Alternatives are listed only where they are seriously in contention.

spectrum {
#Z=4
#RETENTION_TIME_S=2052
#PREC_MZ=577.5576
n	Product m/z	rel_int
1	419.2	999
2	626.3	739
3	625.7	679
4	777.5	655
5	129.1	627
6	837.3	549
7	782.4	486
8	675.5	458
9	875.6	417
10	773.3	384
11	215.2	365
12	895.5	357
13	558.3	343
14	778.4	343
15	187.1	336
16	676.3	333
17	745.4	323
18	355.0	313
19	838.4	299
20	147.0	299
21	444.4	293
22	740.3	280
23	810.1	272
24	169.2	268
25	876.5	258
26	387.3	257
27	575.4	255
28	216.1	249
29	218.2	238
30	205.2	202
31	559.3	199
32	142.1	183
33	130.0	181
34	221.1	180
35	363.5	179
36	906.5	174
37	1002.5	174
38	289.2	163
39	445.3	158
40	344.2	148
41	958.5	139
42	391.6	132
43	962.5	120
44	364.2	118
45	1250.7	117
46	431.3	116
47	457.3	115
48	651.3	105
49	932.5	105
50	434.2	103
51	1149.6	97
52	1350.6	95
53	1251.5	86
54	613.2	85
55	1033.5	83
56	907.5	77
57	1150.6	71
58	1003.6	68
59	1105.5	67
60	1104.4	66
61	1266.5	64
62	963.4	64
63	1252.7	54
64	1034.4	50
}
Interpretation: LTSKQPVGFVTFDNRAGAEAAK, probability 0.99
Modifications: none
Molecular formula: C102H163N29O32
Calculated monoisotopic mass: 2306.2019 Da
Precursor mass error: -0.3 ppm
Bonds covered: 12 of 21
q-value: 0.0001
What each peak is: 625.7: y12^2 | 777.5: y15^2 | 129.1: y1-H2O | 675.5: y13^2 | 875.6: y17^2 | 773.3: y8 | 215.2: b2 | 558.3: b5 | 187.1: a2 | 147.0: y1 | 444.4: y9^2 | 387.3: y8^2 | 575.4: y11^2 | 218.2: y2 | 1002.5: y10 | 289.2: y3 | 958.5: b9 | 1250.7: y12 | 1149.6: y11 | 1251.5: y12 13C | 1150.6: y11 13C

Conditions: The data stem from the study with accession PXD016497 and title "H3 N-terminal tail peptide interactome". Sampled organism(s): Xenopus laevis. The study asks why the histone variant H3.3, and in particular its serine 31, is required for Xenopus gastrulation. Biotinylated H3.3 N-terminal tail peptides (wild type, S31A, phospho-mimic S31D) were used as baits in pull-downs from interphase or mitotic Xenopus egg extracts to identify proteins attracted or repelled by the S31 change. Conditions of this sample: material: egg extract; extract: biotinylated H3.3 N-terminal tail peptide pull-down, streptavidin beads. Protease for the digest: trypsin. Mass spectrometer: Orbitrap Fusion. Fragmentation method: HCD. Fragment masses are of low resolution, good to about 0.5 m/z.